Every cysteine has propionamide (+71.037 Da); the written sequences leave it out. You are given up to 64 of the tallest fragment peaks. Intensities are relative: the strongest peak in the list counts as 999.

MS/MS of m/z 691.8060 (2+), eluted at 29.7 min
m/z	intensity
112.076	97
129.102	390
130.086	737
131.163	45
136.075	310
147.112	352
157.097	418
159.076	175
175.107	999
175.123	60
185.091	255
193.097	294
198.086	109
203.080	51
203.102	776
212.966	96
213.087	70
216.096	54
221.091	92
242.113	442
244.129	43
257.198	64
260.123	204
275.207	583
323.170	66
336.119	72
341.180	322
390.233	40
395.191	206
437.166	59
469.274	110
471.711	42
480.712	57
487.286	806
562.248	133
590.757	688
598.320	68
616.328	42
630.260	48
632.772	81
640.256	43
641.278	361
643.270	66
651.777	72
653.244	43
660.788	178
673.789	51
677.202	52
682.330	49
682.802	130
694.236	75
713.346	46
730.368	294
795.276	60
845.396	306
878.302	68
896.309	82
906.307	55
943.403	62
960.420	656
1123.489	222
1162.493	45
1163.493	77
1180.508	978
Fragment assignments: 129.10 y1-H2O; 130.09 y1-NH3; 136.08 Imm-Y; 147.11 y1; 159.08 int(TG); 175.11 a2; 185.09 b2-H2O; 193.10 int(GY-CO); 203.10 b2; 213.09 int(PD); 221.09 int(GY); 242.11 b3-H2O; 244.13 int(DK); 257.20 y2-H2O; 260.12 b3; 275.21 y2; 336.12 int(GYD); 341.18 int(PDK); 390.23 y3; 437.17 int(TGYD); 469.27 y4-H2O; 471.71 y8-H2O++; 480.71 y8++; 487.29 y4; 562.25 y9++; 590.76 y10++; 598.32 y5-H2O; 616.33 y5; 632.77 y11-NH3++; 641.28 y11++; 653.24 b6; 682.80 parent-H2O++; 713.35 y6-NH3; 730.37 y6; 845.40 y7; 943.40 y8-NH3; 960.42 y8; 1123.49 y9; 1162.49 y10-H2O; 1180.51 y10
Candidates: {"TTGYDDNEPDKK": 0.99}
Mods: none
Calculated mass: 1381.5998 Da
Mass error: -1.7 ppm
Intensity explained: 84%
Backbone bonds with an ion: 11 of 11
Protein match: PGM2 protein (PGM2, A6QQ11)
Position in protein: 537-548
Organism: Bos taurus
Precursor neutral mass: 1381.597 Da
Residues the ladder does not order: none

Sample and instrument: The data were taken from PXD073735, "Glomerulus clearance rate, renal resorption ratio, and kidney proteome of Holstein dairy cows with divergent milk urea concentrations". The biological source of the sample is Bos taurus. Experimental condition: strain: German Holstein; material: kidney cortex and medulla; medium: total mixed ration, 15% crude protein. enzyme=trypsin. These spectra were measured on Q Exactive HF.